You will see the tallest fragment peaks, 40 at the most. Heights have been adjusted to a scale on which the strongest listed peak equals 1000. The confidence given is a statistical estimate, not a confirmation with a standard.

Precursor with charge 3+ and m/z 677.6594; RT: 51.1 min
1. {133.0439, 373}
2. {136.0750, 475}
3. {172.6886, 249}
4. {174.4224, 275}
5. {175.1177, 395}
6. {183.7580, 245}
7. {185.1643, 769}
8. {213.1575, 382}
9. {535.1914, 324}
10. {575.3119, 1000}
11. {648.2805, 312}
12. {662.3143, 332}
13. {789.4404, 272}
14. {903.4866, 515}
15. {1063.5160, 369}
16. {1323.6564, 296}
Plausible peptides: {"IVSFTC(+57.02)PYC(+57.02)NITGLTER": "90%"}
Modified residues: carbamidomethylation on C6 and carbamidomethylation on C9
Molecular formula: C88H139N23O28S2
Theoretical neutral mass: 2029.9601 Da
Error: -1.9 ppm
Intensity explained: 84%
Backbone bonds with an ion: 7 of 16
Source protein: E3 ubiquitin-protein ligase kcmf-1 (kcmf-1, P34664)
Measured neutral mass: 2029.956 Da
Marked peaks:
ion	m/z
y5	575.31
a2	185.16
y8	903.49
immonium Y	136.08
y1	175.12
b2	213.16
immonium C(cam)	133.04
y9	1063.52
y11++	662.31
int PYC(+57.02)N	535.19
int PYC(+57.02)NI	648.28
y7	789.44

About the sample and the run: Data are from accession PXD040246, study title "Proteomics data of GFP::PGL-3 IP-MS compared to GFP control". Organism(s): Caenorhabditis elegans. Immunoprecipitation-mass spectrometry was used to identify protein components of PGL granules in heat-stressed Caenorhabditis elegans embryos. GFP::PGL-3 was pulled down with GFP-Trap beads from extracts of embryos grown at 26 °C and compared with a GFP-only control pull-down. Experimental condition: material: embryos; treatment: heat stress (26 °C); extract: GFP-Trap immunoprecipitation. Protein digestion was performed with trypsin. Instrument and fragmentation method: Orbitrap Exploris 480, HCD.